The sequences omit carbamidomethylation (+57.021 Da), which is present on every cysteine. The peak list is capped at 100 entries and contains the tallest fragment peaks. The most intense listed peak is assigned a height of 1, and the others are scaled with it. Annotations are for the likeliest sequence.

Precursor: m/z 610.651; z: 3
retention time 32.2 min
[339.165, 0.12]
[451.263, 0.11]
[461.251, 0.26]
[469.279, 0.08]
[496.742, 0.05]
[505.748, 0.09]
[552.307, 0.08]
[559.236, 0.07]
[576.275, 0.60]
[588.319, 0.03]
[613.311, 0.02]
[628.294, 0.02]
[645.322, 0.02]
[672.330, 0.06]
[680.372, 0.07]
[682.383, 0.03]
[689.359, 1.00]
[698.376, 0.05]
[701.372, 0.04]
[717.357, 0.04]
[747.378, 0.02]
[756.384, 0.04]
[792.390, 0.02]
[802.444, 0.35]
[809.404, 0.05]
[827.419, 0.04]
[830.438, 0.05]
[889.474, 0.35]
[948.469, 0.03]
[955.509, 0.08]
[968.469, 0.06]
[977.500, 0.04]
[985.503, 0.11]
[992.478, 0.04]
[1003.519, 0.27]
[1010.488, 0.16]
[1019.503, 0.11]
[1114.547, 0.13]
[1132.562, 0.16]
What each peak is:
mz,ion
461.251,y4
576.275,y5
689.359,y6
802.444,y7
889.474,y8
1003.519,y9
1132.562,y10
469.279,b5
827.419,b8
672.330,y6-NH3
985.503,y9-H2O
1114.547,y10-H2O
339.165,b4-NH3
451.263,b5-H2O
680.372,b7-H2O
1010.488,b10-H2O
Possible identities:
1. QGVAITQENSLLDNTAR	0.99
Chemical formula: C75H128N24O29
Explained intensity: 78%
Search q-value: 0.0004
Precursor neutral mass: 1828.931 Da

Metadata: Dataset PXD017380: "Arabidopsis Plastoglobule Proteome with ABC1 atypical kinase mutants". Taxon: Arabidopsis thaliana. Sample conditions: strain: Col-0; time: 2.5 weeks growth; medium: soil, 16 hour photoperiod. Peptides were produced with trypsin as the protease. The mass spectrometer used for acquisition was Q Exactive.